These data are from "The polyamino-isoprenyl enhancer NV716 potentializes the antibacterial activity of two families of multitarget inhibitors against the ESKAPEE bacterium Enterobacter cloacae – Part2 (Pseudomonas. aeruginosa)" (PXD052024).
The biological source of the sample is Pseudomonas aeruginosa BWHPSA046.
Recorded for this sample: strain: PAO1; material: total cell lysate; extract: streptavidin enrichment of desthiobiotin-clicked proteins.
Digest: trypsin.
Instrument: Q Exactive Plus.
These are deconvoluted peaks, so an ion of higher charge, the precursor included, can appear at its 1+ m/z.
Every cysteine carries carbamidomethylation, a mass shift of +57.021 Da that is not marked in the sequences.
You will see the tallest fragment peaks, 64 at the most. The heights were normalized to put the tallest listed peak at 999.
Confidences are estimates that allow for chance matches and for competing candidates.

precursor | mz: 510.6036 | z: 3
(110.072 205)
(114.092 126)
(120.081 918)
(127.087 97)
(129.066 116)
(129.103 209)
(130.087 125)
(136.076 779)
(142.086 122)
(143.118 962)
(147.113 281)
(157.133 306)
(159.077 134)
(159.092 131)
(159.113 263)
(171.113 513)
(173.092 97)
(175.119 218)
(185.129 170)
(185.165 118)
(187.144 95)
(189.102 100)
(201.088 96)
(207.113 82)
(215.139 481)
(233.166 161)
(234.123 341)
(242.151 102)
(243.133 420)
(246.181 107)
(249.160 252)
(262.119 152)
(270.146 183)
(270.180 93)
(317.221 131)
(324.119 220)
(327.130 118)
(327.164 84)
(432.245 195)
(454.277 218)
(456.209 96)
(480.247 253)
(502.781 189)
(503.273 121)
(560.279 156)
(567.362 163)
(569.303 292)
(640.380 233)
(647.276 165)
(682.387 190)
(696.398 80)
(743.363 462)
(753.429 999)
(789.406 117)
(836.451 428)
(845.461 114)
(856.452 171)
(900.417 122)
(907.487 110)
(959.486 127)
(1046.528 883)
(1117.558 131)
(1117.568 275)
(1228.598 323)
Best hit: AVIEASGGYLHDVAK [0.98]
PTMs: none
Theoretical neutral mass: 1528.7886 Da
Share of listed intensity explained: 39%
Order not shown by the fragments: A1-V2, I3-E4, V13-A14
Identified fragments:
147.113	y1
317.221	y3
159.113	y3 2+
432.245	y4
569.303	y5
682.387	y6
845.461	y7
959.486	y9
480.247	y9 2+
1046.528	y10
1117.568	y11
171.113	b2
129.103	y1-H2O
130.087	y1-NH3
1228.598	y12-H2O
143.118	a2
110.072	imm H
136.076	imm Y